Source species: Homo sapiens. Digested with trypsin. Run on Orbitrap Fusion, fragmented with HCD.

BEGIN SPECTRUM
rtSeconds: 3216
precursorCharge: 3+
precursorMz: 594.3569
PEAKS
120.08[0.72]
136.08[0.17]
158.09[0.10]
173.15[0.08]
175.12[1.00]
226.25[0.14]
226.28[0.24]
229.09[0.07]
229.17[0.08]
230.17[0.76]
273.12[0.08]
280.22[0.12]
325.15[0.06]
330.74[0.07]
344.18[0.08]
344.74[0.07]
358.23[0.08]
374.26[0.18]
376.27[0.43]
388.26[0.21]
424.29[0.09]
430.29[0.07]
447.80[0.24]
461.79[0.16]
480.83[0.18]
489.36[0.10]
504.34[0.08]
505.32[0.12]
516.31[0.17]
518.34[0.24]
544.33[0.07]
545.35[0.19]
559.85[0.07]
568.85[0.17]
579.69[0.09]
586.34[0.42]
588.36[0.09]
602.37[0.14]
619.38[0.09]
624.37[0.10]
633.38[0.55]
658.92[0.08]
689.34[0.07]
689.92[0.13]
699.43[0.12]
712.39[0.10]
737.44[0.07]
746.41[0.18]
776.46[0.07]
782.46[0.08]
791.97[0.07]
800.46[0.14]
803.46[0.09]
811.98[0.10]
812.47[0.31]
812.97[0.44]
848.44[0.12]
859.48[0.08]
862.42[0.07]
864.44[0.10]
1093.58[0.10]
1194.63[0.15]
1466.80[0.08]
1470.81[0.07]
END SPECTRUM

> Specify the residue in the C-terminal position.
Arginine (R).

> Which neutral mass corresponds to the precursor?
1780.049 Da [(m/z − 1.00728) × 3].

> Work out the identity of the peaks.
y(1) at 175.12 | y(4) at 516.31 | y(6) at 746.41 | y(7) at 859.48 | y(9) at 1093.58 | y(10) at 1194.63 | b(2)^2+ at 344.74 | b(3)^2+ at 388.26 | b(4)^2+ at 461.79 | b(5)^2+ at 518.34 | b(6)^2+ at 568.85 | b(7)^2+ at 633.38 | b(8)^2+ at 689.92 | y(1)-NH3 at 158.09 | y(2)-NH3 at 273.12 | b(6)-H2O^2+ at 559.85 | b(7)-H2O^2+ at 624.37 | prec-H2O^3+ at 588.36 | internal-LTE at 344.18 | imm(F) at 120.08 | cleaved tag at 230.17

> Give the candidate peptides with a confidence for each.
1) [+229.1629]-K[+229.1629]TSFLTELIDR [99%]